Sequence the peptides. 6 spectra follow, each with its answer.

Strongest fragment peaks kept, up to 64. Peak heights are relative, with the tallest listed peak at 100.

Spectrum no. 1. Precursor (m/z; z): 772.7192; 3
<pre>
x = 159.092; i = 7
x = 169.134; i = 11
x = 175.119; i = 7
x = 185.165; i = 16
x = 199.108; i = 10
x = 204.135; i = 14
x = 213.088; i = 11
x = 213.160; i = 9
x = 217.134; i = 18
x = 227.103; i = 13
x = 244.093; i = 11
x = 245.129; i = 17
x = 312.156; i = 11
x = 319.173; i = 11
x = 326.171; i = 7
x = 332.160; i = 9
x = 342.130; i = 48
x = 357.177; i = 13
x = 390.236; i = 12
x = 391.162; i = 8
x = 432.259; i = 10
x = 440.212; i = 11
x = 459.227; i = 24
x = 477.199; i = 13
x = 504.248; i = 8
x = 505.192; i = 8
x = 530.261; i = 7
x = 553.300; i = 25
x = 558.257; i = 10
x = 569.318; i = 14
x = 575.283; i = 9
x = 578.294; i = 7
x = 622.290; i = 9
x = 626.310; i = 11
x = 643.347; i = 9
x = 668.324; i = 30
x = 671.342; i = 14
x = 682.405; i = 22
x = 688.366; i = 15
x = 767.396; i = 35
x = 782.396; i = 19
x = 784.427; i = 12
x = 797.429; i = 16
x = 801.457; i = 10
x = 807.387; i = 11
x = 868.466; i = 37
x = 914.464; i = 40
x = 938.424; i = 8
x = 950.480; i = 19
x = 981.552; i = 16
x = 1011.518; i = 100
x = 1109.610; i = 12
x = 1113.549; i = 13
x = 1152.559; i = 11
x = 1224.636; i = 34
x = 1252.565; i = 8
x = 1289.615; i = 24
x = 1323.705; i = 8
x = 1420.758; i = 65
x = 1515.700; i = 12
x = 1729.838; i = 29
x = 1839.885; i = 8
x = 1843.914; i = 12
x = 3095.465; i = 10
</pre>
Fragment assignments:
204.135,y2
342.130,internal-PED
357.177,internal-NEL
390.236,y4
391.162,internal-FNE
459.227,internal-PFVD
504.248,internal-LFNE
505.192,internal-PEDY
553.300,y5
558.257,b5-NH3
575.283,b5
622.290,internal-PFVDY
668.324,y6
671.342,b6-NH3
688.366,b6
767.396,y7
784.427,b7-NH3
801.457,b7
914.464,y8
1011.518,y9
1289.615,y11
1515.700,y13
Peptide candidates: {"ALFNELLPEDYPFVDYSVGK": "high"}
Precursor mass error: -0.2 ppm
Bonds covered: 11 of 19
From protein: DNA-directed RNA polymerase subunit beta' (rpoC, A0ABY3Z3N9)
Precursor neutral mass: 2315.136 Da

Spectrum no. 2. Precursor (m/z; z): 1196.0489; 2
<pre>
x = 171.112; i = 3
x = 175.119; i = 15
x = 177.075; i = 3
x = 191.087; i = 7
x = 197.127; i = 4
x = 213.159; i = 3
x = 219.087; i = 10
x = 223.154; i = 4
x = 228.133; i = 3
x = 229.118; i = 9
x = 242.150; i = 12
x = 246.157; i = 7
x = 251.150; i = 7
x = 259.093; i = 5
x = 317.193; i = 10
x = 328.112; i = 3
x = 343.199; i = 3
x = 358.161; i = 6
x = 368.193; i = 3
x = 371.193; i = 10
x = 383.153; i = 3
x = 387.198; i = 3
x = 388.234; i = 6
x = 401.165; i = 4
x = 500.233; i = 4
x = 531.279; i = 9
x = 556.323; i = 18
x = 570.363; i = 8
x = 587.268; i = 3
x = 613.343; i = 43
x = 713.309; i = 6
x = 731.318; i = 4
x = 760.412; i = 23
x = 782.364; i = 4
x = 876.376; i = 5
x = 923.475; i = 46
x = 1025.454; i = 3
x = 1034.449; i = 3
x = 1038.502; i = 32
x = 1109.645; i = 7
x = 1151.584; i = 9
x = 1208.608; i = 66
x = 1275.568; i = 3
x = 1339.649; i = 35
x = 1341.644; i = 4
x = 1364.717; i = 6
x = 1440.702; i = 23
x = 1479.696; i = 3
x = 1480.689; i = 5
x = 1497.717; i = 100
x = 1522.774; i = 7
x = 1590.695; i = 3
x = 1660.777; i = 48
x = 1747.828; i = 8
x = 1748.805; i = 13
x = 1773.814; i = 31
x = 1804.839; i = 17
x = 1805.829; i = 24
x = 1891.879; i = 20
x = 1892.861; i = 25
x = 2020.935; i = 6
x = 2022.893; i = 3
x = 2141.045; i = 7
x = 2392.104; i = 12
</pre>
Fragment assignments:
171.112,internal-AV
175.119,y1
229.118,internal-VE
242.150,b3
246.157,y2
259.093,internal-EE
317.193,y3
343.199,a4
358.161,internal-VEE
371.193,b4
388.234,y4
500.233,b5
556.323,y6
587.268,b6
613.343,y7
713.309,b8-H2O
731.318,b8
760.412,y8
876.376,b9-H2O
923.475,y9
1034.449,b11-H2O
1038.502,y10
1151.584,y11
1208.608,y12
1339.649,y13
1440.702,y14
1479.696,y15-H2O
1480.689,y15-NH3
1497.717,y15
1660.777,y16
1747.828,y17
1804.839,y18
1805.829,y18 M+1
1891.879,y19
2020.935,y20
Peptide candidates: {"AAVEESGSYGTMGLDYFGPAAAAR": "high"}
Precursor mass error: -0.7 ppm
Bonds covered: 20 of 23
From protein: Isopenicillin N epimerase (cefD, A0ABY3Z8V6)
Precursor neutral mass: 2390.083 Da

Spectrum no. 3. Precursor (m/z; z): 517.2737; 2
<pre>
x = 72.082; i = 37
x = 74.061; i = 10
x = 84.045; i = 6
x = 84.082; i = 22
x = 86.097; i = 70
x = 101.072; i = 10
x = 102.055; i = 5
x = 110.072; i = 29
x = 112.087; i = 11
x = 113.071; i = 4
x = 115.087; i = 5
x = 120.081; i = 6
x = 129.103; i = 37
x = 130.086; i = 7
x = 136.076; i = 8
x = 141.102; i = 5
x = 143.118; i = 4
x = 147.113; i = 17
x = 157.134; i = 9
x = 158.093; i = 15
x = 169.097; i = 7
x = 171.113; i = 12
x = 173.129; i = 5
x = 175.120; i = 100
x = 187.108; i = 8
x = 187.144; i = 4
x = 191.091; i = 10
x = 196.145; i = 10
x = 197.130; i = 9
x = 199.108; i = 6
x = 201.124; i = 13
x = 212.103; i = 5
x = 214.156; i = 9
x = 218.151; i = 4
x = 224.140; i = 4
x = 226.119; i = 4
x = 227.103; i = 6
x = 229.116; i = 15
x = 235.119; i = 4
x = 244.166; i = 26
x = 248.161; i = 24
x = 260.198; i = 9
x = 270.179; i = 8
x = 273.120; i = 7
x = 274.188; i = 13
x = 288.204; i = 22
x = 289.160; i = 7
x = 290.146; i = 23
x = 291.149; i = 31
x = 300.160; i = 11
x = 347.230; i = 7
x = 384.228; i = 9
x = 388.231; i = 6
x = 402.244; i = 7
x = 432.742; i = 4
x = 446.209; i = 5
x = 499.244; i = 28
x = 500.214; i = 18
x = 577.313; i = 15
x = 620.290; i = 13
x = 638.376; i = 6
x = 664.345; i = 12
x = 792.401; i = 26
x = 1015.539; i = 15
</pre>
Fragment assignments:
84.045,imm. Q-NH3
86.097,imm. L/I
101.072,a1
112.087,imm. R-NH3
136.076,imm. Y
158.093,y1-NH3
175.120,y1
214.156,a2
224.140,b2-H2O
289.160,y5^2+
577.313,y5
664.345,y6
792.401,y8
Peptide candidates: {"QLGASPAAYR": "fairly high"}
Precursor mass error: -2.3 ppm
Bonds covered: 4 of 9
From protein: HTH-type transcriptional regulator CdhR (cdhR9, A0ABY3Z817)
Precursor neutral mass: 1032.533 Da

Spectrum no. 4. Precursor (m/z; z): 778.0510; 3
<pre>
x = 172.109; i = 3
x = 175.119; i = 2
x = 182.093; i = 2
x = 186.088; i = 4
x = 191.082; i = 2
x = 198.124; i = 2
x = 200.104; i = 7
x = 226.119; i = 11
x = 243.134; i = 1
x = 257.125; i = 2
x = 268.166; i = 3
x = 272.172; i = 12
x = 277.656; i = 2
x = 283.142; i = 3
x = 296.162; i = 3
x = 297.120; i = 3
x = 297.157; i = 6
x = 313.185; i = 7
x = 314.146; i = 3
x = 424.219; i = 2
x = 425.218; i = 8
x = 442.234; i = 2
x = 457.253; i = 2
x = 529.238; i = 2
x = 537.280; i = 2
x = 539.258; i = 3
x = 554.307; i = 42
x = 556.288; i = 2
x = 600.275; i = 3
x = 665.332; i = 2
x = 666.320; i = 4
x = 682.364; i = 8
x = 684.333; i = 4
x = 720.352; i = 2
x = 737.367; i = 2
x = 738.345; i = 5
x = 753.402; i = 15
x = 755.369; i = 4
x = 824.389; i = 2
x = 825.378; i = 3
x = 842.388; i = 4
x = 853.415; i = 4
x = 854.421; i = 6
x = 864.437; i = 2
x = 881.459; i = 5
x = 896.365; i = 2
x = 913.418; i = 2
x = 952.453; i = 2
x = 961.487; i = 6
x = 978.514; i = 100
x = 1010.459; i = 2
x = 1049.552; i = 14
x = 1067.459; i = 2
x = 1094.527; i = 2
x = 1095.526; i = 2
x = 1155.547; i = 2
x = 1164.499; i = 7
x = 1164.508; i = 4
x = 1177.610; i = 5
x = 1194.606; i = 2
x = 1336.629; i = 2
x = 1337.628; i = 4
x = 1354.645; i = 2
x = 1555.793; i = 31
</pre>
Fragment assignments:
172.109,a2
175.119,y1
182.093,b2-H2O
186.088,internal-GQ
198.124,internal-PQ-CO
200.104,b2
226.119,internal-PQ
243.134,internal-IE
257.125,internal-QQ
272.172,y2
277.656,y5^2+
283.142,internal-QPG
296.162,b3-NH3
297.157,internal-QAP
313.185,b3
314.146,internal-QGQ
424.219,b4-H2O
425.218,internal-QQAP
442.234,b4
457.253,y4
537.280,y5-NH3
554.307,y5
665.332,y6-NH3
666.320,b7-H2O
682.364,y6
684.333,b7
738.345,b8-NH3
753.402,y7
755.369,b8
824.389,b9-H2O
825.378,b9-NH3
864.437,y8-NH3
881.459,y8
952.453,b10-H2O
961.487,y9-NH3
978.514,y9
1010.459,b11-NH3
1049.552,y10
1155.547,b12
1177.610,y11
1336.629,b14-H2O
1354.645,b14
Peptide candidates: {"QAIEGGQASQGQQAPQAQPGQPR": "high"}
Precursor mass error: -0.2 ppm
Bonds covered: 15 of 22
From protein: PspA/IM30 family protein (SRIMR7_30185, A0ABY3ZD84)
Precursor neutral mass: 2331.131 Da

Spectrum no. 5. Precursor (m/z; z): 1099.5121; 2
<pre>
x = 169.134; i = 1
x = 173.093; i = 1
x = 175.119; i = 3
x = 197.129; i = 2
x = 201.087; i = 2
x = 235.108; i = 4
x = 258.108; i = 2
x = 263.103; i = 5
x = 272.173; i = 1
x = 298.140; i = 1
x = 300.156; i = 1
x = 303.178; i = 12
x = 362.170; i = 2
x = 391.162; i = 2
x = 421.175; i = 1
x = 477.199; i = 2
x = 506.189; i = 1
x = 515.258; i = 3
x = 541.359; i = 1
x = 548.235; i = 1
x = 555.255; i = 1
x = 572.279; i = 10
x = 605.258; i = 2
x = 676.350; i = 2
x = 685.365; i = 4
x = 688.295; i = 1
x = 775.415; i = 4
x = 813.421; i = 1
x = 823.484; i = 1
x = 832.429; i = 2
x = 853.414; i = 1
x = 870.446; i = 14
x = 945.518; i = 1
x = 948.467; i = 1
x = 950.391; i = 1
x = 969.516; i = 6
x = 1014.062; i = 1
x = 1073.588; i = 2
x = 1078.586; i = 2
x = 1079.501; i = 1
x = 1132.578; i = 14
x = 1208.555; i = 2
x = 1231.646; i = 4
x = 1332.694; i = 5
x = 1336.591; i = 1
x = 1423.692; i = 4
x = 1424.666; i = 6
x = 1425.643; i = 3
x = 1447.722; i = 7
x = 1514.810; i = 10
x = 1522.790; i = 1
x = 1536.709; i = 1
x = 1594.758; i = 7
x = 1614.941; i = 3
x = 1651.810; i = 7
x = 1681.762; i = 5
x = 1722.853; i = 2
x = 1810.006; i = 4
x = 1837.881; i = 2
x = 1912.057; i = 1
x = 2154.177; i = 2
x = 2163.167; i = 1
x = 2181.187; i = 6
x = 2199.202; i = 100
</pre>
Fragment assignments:
175.119,y1
300.156,b3
676.350,y6
775.415,y7
1336.591,y12
1536.709,y14
Peptide candidates: {"IGEAFSGISEEMGDVGMAIER": "fairly high"}
Precursor mass error: +3.0 ppm
Bonds covered: 6 of 20
From protein: PspA/IM30 family protein (SRIMR7_30185, A0ABY3ZD84)
Precursor neutral mass: 2197.010 Da

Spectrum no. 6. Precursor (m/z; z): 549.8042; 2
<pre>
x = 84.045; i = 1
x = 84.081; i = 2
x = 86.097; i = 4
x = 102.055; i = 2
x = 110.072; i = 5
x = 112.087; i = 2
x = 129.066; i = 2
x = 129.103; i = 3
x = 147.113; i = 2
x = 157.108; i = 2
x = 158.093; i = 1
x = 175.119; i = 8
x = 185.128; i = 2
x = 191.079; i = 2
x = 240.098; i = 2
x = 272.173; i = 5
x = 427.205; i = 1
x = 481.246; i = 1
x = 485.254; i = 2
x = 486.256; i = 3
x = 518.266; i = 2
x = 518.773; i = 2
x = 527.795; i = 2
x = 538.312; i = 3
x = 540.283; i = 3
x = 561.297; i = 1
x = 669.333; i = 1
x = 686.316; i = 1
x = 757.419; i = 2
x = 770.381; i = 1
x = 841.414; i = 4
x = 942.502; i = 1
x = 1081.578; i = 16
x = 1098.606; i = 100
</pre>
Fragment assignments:
84.045,imm. Q-NH3
112.087,imm. R-NH3
157.108,y1-H2O
158.093,y1-NH3
175.119,y1
538.312,b5
561.297,y5
757.419,y7
942.502,y9
1098.606,parent
Peptide candidates: {"RGQPVPSTTR": "fairly high"}
Precursor mass error: -0.3 ppm
Bonds covered: 4 of 9
From protein: General stress protein 69 (yhdN4, A0ABY3YYI5)
Precursor neutral mass: 1097.594 Da

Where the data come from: The sample comes from Streptomyces rimosus subsp. rimosus. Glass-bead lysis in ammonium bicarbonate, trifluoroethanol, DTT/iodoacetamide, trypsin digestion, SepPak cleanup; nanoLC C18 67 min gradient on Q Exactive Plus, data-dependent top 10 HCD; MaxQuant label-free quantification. The protease used was trypsin. These are deconvoluted peaks, so an ion of higher charge, the precursor included, can appear at its 1+ m/z.